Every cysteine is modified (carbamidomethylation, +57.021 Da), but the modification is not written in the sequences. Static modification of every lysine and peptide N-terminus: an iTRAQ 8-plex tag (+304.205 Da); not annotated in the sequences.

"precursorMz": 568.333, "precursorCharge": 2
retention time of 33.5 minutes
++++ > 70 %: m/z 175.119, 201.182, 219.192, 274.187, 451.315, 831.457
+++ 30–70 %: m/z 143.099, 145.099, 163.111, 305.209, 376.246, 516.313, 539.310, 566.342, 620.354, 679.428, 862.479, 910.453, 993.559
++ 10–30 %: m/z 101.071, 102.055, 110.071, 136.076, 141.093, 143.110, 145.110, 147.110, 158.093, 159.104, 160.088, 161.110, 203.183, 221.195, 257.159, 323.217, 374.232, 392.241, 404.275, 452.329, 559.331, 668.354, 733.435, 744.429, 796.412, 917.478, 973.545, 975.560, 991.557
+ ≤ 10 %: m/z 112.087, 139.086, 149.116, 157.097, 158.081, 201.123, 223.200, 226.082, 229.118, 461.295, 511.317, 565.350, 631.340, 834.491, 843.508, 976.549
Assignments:
175.119: y1
274.187: y2
516.313: y4
631.340: y5
744.429: y6
392.241: b1
620.354: b3
733.435: b4
862.479: b5
158.093: y1-NH3
257.159: y2-NH3
559.331: precursor-H2O^2
102.055: imm E
112.087: imm R-NH3
Matches:
1. SIDLEVR (confidence 0.99)
Explained intensity: 27%
Bonds covered: 6 of 6
Source protein: Peptidase M28 domain-containing protein (C7M84_005839, A0A423TGM8)
Species: Penaeus vannamei

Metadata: This sample is of Penaeus vannamei origin. Conditions of this sample: material: hepatopancreas; treatment: white spot syndrome virus infection; time: 12 h post infection. Protease for the digest: trypsin. Data acquired on Q Exactive HF.